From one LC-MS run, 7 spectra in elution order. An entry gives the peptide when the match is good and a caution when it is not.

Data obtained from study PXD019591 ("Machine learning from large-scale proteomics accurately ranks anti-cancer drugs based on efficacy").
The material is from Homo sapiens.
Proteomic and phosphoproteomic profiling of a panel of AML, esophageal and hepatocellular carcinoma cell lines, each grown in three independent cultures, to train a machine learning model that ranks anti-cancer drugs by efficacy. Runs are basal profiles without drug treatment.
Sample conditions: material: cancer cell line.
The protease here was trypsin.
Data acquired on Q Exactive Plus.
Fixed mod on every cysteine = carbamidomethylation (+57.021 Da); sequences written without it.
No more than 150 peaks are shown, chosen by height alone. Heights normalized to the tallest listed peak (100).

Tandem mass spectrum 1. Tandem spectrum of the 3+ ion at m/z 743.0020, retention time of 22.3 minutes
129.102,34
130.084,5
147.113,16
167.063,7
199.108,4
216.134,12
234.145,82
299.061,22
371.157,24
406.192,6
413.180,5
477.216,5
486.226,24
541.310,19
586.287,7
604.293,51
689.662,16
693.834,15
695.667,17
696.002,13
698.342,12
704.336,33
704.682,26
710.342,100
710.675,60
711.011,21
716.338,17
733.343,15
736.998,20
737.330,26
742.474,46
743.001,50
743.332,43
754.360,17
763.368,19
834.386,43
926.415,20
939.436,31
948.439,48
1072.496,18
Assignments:
129.102 → y1-H2O
130.084 → y1-NH3
147.113 → y1
199.108 → PT internal
216.134 → y2-H2O
234.145 → y2
371.157 → PTGD internal
406.192 → y4
413.180 → b7++
477.216 → y9-H2O++
486.226 → y9++
541.310 → b5-H3PO4
586.287 → y6-H2O
604.293 → y6
710.342 → parent-H3PO4+++
710.675 → parent-H3PO4+++ 13C
711.011 → parent-H3PO4+++ 13C2
733.343 → y7
736.998 → parent-H2O+++
737.330 → parent-H2O+++ 13C
743.001 → parent+++
743.332 → parent+++ 13C
763.368 → b14-H3PO4++
834.386 → y8
948.439 → b18-H3PO4++
1072.496 → y10
Putative peptide: LTRTS[+79.9663]GETTQTHTEPTGDSK
Chance of being right: 50%
Other candidates: LTRT[+79.9663]SGETTQTHTEPTGDSK (20%); LT[+79.9663]RTSGETTQTHTEPTGDSK (20%); LTRTSGET[+79.9663]TQTHTEPTGDSK (5%)
Too few site-determining ions to place the modification firmly.

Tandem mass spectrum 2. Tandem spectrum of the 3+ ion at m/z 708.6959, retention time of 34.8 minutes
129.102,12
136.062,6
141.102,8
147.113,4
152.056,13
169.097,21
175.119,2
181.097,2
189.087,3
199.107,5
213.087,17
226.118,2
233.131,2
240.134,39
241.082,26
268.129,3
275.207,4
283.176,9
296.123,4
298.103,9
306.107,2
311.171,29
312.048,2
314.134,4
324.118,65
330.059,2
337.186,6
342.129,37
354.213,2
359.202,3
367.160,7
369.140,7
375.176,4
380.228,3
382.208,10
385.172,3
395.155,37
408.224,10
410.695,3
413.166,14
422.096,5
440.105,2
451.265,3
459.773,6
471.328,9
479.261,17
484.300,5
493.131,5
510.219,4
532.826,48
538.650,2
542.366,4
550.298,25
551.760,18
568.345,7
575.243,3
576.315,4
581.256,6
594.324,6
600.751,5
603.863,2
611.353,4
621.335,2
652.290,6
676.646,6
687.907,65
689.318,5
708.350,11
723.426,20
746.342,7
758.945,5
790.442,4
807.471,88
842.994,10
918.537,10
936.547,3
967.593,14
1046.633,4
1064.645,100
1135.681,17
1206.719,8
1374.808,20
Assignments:
129.102 → y1-H2O
141.102 → AP-CO internal
147.113 → y1
169.097 → AP internal
240.134 → APA internal
241.082 → b2-H3PO4
275.207 → y2
311.171 → APAA internal
337.186 → PAAP internal
342.129 → b3-H3PO4
408.224 → PAAPA internal
413.166 → b4-H3PO4
422.096 → b3-H2O
440.105 → b3
471.328 → y4
479.261 → PAAPAA internal
484.300 → y9++
493.131 → b4-H2O
510.219 → b5-H3PO4
532.826 → y10++
542.366 → y5
568.345 → y11++
581.256 → b6-H3PO4
594.324 → PPAEKA internal
603.863 → y12++
652.290 → b7-H3PO4
687.907 → y14++
723.426 → y15++
758.945 → y16++
807.471 → y17++
842.994 → y18++
967.593 → y9
1046.633 → y10-H2O
1064.645 → y10
1135.681 → y11
1206.719 → y12
1374.808 → y14
Putative peptide: [+42.0106]-S[+79.9663]ETAPAAPAAAPPAEKAPVKK
Chance of being right: 98%
Formula: C91H151N24O32P
Precursor error: -0.2 ppm
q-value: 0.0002

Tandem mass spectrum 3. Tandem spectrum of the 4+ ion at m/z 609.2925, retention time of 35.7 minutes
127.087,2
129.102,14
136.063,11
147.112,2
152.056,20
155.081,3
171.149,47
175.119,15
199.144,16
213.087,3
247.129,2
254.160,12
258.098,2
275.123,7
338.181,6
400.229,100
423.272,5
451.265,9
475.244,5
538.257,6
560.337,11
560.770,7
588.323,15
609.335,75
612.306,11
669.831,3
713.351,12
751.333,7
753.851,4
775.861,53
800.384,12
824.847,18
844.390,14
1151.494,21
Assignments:
171.149 → a2
175.119 → y1
199.144 → b2
213.087 → PD internal
247.129 → HH-CO internal
275.123 → HH internal
338.181 → SLH internal
400.229 → y3
451.265 → LSLH internal
612.306 → y5
713.351 → y6
775.861 → y14-H3PO4++
800.384 → y7
824.847 → y14++
844.390 → y15-H3PO4++
Putative peptide: VVLSLHHPPDRTS[+79.9663]DSTPDPQR
Chance of being right: 55%
Other candidates: VVLSLHHPPDRT[+79.9663]SDSTPDPQR (30%)
Too few site-determining ions to place the modification firmly.

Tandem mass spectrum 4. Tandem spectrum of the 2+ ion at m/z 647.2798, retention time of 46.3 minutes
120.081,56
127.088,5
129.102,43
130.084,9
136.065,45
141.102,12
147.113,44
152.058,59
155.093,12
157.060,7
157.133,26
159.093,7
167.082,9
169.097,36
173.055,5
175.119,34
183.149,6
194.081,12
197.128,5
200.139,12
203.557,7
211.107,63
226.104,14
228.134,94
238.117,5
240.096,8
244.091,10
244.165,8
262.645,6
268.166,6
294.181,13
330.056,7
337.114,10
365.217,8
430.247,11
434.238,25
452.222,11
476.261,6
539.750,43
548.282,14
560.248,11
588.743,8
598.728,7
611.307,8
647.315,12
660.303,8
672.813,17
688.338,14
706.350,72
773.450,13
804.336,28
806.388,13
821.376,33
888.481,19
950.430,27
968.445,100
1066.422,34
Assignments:
120.081 → imm. F
129.102 → y1-H2O
130.084 → y1-NH3
147.113 → y1
173.055 → DG internal
200.139 → a2
211.107 → b2-NH3
228.134 → b2
294.181 → y2
365.217 → y3
434.238 → y4-H3PO4
548.282 → y5-H3PO4
588.743 → y10-H2O++
706.350 → y7-H3PO4
821.376 → y8-H3PO4
968.445 → y9-H3PO4
1066.422 → y9
Putative peptide: VQFDGTNS[+79.9663]AFK
Chance of being right: 98%
Formula: C54H81N14O21P
Precursor error: +0.9 ppm

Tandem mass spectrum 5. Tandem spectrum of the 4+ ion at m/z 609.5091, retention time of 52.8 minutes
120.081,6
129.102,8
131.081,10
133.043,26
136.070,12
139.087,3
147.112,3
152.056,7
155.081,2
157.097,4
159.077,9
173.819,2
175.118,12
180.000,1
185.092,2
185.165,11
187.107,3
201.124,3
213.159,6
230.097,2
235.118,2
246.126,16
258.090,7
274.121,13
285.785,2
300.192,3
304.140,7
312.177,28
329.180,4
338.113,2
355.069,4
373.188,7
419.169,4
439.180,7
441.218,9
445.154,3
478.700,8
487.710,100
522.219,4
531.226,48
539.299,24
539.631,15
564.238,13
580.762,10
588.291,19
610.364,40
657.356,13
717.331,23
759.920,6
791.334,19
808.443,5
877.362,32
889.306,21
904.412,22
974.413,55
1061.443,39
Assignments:
120.081 → imm. F
131.081 → a2
133.043 → imm. C(cam)
157.097 → SP-CO internal
159.077 → b2
175.118 → y1
185.092 → SP internal
185.165 → LV-CO internal
187.107 → VS internal
213.159 → LV internal
230.097 → PC-CO internal
235.118 → PH internal
246.126 → LC-CO internal
258.090 → PC internal
274.121 → LC internal
300.192 → LVS internal
312.177 → y2
338.113 → b6++
373.188 → CLV internal
439.180 → y6++
441.218 → y3
445.154 → b8++
478.700 → y7-H2O++
487.710 → y7++
522.219 → y8-H2O++
531.226 → y8++
564.238 → PHDVD internal
580.762 → y9++
588.291 → y4
717.331 → y5
791.334 → b8-H3PO4
877.362 → y6
889.306 → b8
904.412 → b9-H3PO4
974.413 → y7
1061.443 → y8
Putative peptide: SAS[+79.9663]PHDVDLCLVSPCEFEHR
Chance of being right: 95%
Formula: C99H152N29O37PS2
Precursor error: -0.4 ppm
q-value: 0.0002

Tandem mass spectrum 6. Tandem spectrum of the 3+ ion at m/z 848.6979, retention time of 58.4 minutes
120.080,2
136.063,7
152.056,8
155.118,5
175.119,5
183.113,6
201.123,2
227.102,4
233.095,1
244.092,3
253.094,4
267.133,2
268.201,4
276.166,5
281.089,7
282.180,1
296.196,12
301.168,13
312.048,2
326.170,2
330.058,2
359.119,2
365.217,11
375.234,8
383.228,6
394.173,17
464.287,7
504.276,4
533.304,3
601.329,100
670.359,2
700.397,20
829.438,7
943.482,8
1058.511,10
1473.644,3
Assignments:
175.119 → y1
183.113 → b2-H3PO4
201.123 → LS internal
227.102 → PE internal
244.092 → NE internal
253.094 → a2
276.166 → y2
281.089 → b2
296.196 → b3-H3PO4
301.168 → y5++
326.170 → EVP internal
359.119 → DNE internal
375.234 → y3
383.228 → b4-H3PO4
394.173 → b3
504.276 → y4
601.329 → y5
700.397 → y6
829.438 → y7
943.482 → y8
1058.511 → y9
1473.644 → y13
Putative peptide: S[+79.9663]LLSVSSGMEGDNEDNEVPEVTR
Chance of being right: 95%
Formula: C99H163N28O46PS
Precursor error: -0.6 ppm
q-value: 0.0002

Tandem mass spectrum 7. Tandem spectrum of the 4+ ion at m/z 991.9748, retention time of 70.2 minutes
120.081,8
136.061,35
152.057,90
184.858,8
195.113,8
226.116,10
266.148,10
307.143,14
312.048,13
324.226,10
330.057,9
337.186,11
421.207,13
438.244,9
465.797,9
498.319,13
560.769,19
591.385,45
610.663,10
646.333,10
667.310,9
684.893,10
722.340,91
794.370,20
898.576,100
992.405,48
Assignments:
195.113 → PP internal
307.143 → y2
324.226 → PLL internal
421.207 → PPPE internal
560.769 → y10++
591.385 → b6
667.310 → y6
722.340 → y13++
898.576 → b9
Putative peptide: APVPLLPPLPPPPPEPESSEDPTS[+79.9663]PPEPQDLSSSVCK
Chance of being right: 35%
Other candidates: APVPLLPPLPPPPPEPES[+79.9663]SEDPTSPPEPQDLSSSVCK (10%); APVPLLPPLPPPPPEPESS[+79.9663]EDPTSPPEPQDLSSSVCK (10%)
Too few site-determining ions to place the modification firmly.